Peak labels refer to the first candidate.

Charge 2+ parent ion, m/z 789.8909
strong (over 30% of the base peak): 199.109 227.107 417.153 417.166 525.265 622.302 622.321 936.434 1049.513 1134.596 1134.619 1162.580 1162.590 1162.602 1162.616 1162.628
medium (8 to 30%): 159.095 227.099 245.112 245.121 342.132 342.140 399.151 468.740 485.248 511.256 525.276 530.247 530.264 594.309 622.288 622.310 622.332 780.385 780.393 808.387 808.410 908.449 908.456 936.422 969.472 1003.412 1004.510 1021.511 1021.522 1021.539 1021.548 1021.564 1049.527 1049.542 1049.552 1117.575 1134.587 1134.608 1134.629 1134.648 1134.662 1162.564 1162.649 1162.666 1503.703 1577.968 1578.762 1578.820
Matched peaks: 417.166 -> y4 | 530.247 -> y5 +L | 485.248 -> b4 | 622.302 -> b5 +H | 808.387 -> b6 +W | 936.434 -> b7 +Q | 1049.527 -> b8 +L | 525.265 -> b8^2 | 1162.616 -> b9 +L | 399.151 -> y4-H2O | 594.309 -> a5 | 780.393 -> a6 | 908.449 -> a7 | 1021.539 -> a8 | 1134.619 -> a9 | 1578.762 -> prec | 342.132 -> internal PED
Suggested sequence: REAQHWQLLPEDG
Confidence: 0.99
Cleavages seen: 6 of 12; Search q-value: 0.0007; Source protein: Semaphorin-7A (SEMA7A, O75326); Taxon: Homo sapiens

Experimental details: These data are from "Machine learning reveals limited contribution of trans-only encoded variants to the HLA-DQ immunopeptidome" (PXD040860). This sample is of Homo sapiens origin. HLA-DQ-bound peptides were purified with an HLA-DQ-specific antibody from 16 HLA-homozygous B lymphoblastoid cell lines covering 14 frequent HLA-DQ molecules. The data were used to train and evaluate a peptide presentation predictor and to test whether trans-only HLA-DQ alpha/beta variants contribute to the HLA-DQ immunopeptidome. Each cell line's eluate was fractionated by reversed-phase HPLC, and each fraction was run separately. Conditions of this sample: run type: fraction series; strain: IHW09084; material: HLA-homozygous B lymphoblastoid cells; medium: RPMI with 15% fetal bovine serum and sodium pyruvate; extract: HLA-DQ-bound peptides (SPVL3 antibody affinity eluate); fraction: RP-HPLC fraction 21. Note that the peptides were measured with no protease digestion. Spectrometer: TripleTOF 5600.